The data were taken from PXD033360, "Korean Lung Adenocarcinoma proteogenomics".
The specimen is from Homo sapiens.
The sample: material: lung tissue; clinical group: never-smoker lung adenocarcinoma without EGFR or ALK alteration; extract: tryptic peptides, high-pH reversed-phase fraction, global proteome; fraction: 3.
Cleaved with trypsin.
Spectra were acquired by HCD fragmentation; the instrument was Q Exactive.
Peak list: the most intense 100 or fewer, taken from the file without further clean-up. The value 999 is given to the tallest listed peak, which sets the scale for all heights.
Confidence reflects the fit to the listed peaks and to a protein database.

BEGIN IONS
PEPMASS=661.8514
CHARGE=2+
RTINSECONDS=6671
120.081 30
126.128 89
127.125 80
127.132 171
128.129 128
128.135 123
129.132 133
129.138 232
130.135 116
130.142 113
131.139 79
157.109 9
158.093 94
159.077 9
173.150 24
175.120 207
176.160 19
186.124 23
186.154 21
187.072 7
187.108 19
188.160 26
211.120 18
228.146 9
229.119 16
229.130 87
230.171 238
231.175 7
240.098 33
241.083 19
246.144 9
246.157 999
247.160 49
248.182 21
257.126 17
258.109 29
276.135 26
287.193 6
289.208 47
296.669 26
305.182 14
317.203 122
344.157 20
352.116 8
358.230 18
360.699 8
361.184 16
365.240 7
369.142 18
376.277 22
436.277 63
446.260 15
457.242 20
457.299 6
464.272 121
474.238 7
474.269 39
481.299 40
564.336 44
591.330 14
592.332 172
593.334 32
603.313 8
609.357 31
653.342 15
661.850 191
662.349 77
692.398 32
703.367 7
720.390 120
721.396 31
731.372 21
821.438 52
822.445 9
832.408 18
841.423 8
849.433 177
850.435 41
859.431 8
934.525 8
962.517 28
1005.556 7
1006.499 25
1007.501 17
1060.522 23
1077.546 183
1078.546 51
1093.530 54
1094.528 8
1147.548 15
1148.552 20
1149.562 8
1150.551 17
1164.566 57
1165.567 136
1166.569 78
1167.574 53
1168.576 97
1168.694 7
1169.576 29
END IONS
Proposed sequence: (tmt)-SFQQELDAR
Assignment confidence: confident, 99%
Mods: a TMT 6/10/11-plex tag on the N-terminus
Mass error: +4.0 ppm
Matched intensity: 83%
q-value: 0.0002
Protein: Translin-associated protein X (TSNAX, Q99598)
Position in protein: 41-49
Observed mass: 1321.688 Da
Residues whose order the peaks leave open: none
Labelled peaks: {"120.081": "Imm-F", "126.128": "reporter", "127.125": "reporter", "127.132": "reporter", "128.129": "reporter", "128.135": "reporter", "129.132": "reporter", "129.138": "reporter", "130.135": "reporter", "130.142": "reporter", "131.139": "reporter", "157.109": "y1-H2O", "158.093": "y1-NH3", "159.077": "int DA-CO", "175.120": "y1", "187.072": "int DA", "228.146": "y2-H2O", "229.119": "int LD", "229.130": "y2-NH3", "230.171": "cleaved tag", "231.175": "cleaved tag 13C", "240.098": "int QE-H2O", "246.157": "y2", "247.160": "y2 13C", "257.126": "int QQ", "258.109": "int QE", "276.135": "int FQ", "289.208": "a1", "317.203": "b1", "344.157": "y3-NH3", "361.184": "y3", "436.277": "a2", "446.260": "b2-H2O", "457.242": "y4-NH3", "464.272": "b2", "474.269": "y4", "564.336": "a3", "592.332": "b3", "593.334": "b3 13C", "603.313": "y5", "653.342": "parent-NH3(2+)", "661.850": "parent(2+)", "662.349": "parent(2+) 13C", "692.398": "a4", "703.367": "b4-NH3", "720.390": "b4", "721.396": "b4 13C", "731.372": "y6", "821.438": "a5", "822.445": "a5 13C", "832.408": "b5-NH3", "841.423": "y7-H2O", "849.433": "b5", "850.435": "b5 13C", "859.431": "y7", "934.525": "a6", "962.517": "b6", "1006.499": "y8", "1007.501": "y8 13C", "1060.522": "b7-NH3", "1077.546": "b7", "1078.546": "b7 13C"}